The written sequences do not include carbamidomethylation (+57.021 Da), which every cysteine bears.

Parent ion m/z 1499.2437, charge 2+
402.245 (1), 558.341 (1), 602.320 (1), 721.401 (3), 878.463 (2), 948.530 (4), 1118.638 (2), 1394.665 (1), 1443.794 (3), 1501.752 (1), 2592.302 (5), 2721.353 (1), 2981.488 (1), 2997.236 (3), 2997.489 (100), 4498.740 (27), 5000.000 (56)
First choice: LYEPVYLCEVQCPEVAVGGIYGVLNR (confidence 90%)
Elemental formula: C135H209N33O40S2
Precursor error: -1.6 ppm
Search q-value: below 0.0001
Fragment assignments: p = 2997.489, y23 = 2592.302, y9 = 948.530, y6 = 721.401, y14 = 1443.794, y11 = 1118.638, b7 = 878.463, y5 = 558.341, y24 = 2721.353, b5 = 602.320, b11 = 1394.665, y3 = 402.245

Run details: The sample analysed here came from Adineta vaga. Experimental condition: material: whole animal soluble protein extract. The digest was prepared with trypsin. The spectra were recorded on timsTOF Pro.